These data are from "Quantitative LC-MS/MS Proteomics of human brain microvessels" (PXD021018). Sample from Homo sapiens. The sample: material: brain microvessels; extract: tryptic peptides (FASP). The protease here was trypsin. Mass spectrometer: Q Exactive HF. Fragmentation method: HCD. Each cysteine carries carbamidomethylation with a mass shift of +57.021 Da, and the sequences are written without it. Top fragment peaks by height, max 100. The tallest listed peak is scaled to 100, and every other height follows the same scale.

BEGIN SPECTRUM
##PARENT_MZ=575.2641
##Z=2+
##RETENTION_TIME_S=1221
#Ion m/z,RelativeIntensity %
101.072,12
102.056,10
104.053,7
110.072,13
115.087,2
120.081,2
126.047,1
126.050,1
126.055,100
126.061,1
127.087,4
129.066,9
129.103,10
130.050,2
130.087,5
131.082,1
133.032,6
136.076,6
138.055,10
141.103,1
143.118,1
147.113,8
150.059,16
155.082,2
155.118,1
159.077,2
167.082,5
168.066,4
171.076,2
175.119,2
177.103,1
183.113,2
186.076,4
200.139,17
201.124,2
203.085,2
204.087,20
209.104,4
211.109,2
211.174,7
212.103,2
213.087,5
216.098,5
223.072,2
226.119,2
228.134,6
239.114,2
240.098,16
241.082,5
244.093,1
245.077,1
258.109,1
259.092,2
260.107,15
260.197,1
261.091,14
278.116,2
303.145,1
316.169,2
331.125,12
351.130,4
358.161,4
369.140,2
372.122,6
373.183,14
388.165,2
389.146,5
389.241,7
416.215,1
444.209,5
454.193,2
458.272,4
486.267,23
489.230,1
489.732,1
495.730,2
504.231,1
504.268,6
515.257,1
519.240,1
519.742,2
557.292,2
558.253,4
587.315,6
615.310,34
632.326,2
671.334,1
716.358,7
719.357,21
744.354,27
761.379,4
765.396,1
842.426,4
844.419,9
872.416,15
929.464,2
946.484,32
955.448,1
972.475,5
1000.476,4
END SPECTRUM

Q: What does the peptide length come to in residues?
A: A total of 9 residues.

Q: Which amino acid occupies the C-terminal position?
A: The residue is methionine (M).

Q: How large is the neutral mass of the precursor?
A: Result 1148.514 Da; calc: (m/z − 1.00728) × 2.

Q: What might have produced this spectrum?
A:
- RSELEEQQM (prob. 0.99)

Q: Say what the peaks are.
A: 150.06 = y1 | 278.12 = y2 | 373.18 = b3 | 486.27 = b4 | 615.31 = b5 | 744.35 = b6 | 872.42 = b7 | 1000.48 = b8 | 260.11 = y2-H2O | 261.09 = y2-NH3 | 388.17 = y3-H2O | 389.15 = y3-NH3 | 458.27 = a4 | 587.32 = a5 | 716.36 = a6 | 844.42 = a7 | 972.48 = a8 | 101.07 = immonium Q | 102.06 = immonium E | 104.05 = immonium M

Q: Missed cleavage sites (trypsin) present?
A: Uncut after R1; total 1.